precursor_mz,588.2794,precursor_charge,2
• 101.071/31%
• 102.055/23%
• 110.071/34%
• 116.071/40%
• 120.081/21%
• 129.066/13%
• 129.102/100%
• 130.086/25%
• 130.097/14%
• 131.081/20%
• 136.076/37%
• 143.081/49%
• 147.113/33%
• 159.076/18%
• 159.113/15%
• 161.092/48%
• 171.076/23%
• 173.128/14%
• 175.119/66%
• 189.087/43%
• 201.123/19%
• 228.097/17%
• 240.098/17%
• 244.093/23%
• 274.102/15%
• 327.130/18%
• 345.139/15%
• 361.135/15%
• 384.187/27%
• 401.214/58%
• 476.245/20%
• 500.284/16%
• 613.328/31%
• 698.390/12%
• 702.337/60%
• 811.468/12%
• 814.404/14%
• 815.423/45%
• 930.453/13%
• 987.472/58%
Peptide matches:
1. STGDLDSVPER, 0.99
Modifications: none; Chemical formula: C47H78N14O21; Monoisotopic mass: 1174.5466 Da; Mass error: -2.0 ppm; Explained intensity: 48%; Bonds covered: 7 of 10; Precursor neutral mass: 1174.544 Da; Cleavage: one end was not made by the enzyme; Stretches of unproven order: S1-T2, D6-S7, P9-E10
Matched peaks: 102.055 -> Imm-E; 131.081 -> TG-CO internal; 159.076 -> TG internal; 161.092 -> a2; 171.076 -> b2-H2O; 175.119 -> y1; 189.087 -> b2; 228.097 -> b3-H2O; 274.102 -> TGD internal; 361.135 -> b4; 384.187 -> y3-NH3; 401.214 -> y3; 500.284 -> y4; 702.337 -> y6; 815.423 -> y7; 930.453 -> y8; 987.472 -> y9

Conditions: Sample from Drosophila melanogaster. For digestion, trypsin was used. The fragmentation method was HCD, and the measurements were made on Q Exactive.